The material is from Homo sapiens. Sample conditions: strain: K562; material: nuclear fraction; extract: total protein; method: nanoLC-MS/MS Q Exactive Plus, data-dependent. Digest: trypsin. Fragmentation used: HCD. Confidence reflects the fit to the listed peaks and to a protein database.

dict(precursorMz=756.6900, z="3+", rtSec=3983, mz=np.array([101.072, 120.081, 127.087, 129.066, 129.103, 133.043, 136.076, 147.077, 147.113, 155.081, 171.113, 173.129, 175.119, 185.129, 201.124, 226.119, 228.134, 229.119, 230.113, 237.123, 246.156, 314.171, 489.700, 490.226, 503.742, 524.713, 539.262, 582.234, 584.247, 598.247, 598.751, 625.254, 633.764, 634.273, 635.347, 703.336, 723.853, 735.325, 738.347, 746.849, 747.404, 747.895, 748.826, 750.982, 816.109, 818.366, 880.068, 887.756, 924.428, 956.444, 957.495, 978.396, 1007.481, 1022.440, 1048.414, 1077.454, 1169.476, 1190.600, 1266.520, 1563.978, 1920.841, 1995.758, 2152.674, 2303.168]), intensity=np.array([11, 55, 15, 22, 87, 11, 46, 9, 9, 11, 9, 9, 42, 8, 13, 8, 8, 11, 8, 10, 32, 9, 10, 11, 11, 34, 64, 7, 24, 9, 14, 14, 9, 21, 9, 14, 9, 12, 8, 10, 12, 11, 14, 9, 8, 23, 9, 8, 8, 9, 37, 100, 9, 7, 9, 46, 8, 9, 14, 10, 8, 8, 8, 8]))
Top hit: KALQYAC[Carbamidomethyl]GNALVC[Carbamidomethyl]DNVEDAR selected as M+1 (0.90)
Modified residues: carbamidomethylation on C7 and carbamidomethylation on C13; Chemical formula: C93H151N29O33S2; Calculated monoisotopic mass: 2266.0471 Da; Explained intensity: 34%; Bond coverage: 9 of 19; Source protein: Structural maintenance of chromosomes protein 1A (SMC1A, Q14683); Organism: Homo sapiens; Neutral mass: 2267.048 Da (M+1 peak); Residues whose order the peaks leave open: K1-N9, N15-V16, E17-D18
Identified fragments: immonium Q at 101.072, immonium C(cam) at 133.043, immonium Y at 136.076, y1 at 175.119, y2 at 246.156, y8^2 at 489.700, y4 at 490.226, b9^2 at 503.742, b10^2 at 539.262, y6 at 703.336, y7 at 818.366, y8 at 978.396, b11 at 1190.600